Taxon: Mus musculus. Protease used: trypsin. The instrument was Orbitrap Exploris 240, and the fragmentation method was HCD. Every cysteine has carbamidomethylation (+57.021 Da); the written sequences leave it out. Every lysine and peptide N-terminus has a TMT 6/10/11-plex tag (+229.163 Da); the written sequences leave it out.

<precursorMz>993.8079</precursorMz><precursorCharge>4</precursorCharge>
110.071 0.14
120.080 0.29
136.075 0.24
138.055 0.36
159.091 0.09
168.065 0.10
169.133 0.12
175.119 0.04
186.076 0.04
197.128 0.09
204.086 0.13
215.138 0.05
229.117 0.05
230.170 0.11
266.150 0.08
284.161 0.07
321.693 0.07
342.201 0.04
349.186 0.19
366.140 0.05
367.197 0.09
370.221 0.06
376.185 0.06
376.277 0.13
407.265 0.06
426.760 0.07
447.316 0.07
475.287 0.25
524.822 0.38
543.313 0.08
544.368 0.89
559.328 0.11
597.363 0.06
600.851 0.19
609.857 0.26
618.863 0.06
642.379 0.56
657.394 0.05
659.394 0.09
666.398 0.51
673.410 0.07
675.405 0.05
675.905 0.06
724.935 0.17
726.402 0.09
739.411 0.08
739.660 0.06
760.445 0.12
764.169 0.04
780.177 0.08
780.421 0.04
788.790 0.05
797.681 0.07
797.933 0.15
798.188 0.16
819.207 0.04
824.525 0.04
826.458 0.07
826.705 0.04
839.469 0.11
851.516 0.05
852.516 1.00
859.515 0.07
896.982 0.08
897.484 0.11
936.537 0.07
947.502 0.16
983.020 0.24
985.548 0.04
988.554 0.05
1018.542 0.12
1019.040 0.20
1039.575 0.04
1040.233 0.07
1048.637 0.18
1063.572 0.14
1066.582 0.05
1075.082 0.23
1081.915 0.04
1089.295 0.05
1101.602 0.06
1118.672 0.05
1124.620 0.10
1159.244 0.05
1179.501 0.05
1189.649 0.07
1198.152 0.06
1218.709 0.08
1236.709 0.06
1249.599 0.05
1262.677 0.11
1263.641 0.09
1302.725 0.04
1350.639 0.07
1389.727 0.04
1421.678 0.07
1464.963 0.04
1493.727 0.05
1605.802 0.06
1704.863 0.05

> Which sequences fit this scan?
AQNVPLPVSTLVEFVIAATDCTAKEVTDPAK
ID confidence: almost certain

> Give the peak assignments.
{"852.516": "b6", "544.368": "y3", "642.379": "b4", "120.080": "Imm-F", "983.020": "y14^2+", "1075.082": "y16^2+", "1019.040": "y15^2+ isotope", "1048.637": "b8", "947.502": "y13^2+", "376.277": "y1", "169.133": "int. VP-CO", "760.445": "y5", "1018.542": "y15^2+", "839.469": "y11^2+", "897.484": "y12^2+ isotope", "1262.677": "y19^2+", "230.170": "tag ion", "1124.620": "y17^2+", "659.394": "y4", "197.128": "int. VP", "543.313": "b3", "1218.709": "b10-H2O", "266.150": "int. PVS-H2O", "896.982": "y12^2+", "284.161": "int. PVS", "447.316": "y2", "859.515": "y6", "1189.649": "y18-NH3^2+", "673.410": "y8^2+", "1198.152": "y18^2+", "407.265": "int. VPLP", "376.185": "int. VEF", "597.363": "int. PVSTLV", "1236.709": "b10", "1066.582": "y16-NH3^2+", "229.117": "int. VE", "215.138": "int. TL", "988.554": "y7", "824.525": "a6", "342.201": "int. LVE"}

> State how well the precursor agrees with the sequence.
Calculated m/z: 993.8047; error: +3.2 ppm.

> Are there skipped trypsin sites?
Cleavage was missed after K24, for a total of 1.